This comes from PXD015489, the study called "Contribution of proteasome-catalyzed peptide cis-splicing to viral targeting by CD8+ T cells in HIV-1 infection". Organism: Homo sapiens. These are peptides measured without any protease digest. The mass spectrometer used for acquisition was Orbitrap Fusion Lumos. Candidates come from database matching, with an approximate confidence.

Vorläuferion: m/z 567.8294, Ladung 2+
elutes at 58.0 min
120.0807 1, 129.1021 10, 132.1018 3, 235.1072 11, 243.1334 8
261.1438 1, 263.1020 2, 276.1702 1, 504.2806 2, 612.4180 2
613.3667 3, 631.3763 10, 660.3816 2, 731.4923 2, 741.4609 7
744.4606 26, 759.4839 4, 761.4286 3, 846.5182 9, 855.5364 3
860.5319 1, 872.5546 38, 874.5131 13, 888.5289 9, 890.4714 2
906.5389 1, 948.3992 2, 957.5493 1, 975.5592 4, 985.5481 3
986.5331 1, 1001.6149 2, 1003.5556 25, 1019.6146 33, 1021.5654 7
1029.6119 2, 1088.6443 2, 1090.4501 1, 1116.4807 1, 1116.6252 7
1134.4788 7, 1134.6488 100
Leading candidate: DFKIRTIEL (high)
Modifications: none; Matched intensity: 82%; Order not fixed by the main ion series: none
Assignments: {"120.0807": "Imm-F", "132.1018": "y1", "235.1072": "a2", "243.1334": "y2-18", "261.1438": "y2", "263.1020": "b2", "276.1702": "int. FK", "504.2806": "b4", "613.3667": "y5-18", "631.3763": "y5", "660.3816": "b5", "744.4606": "y6", "761.4286": "b6", "846.5182": "a7", "855.5364": "y7-17", "872.5546": "y7", "874.5131": "b7", "975.5592": "a8", "985.5481": "b8-18", "986.5331": "b8-17", "1001.6149": "y8-18", "1003.5556": "b8", "1019.6146": "y8", "1134.6488": "parent"}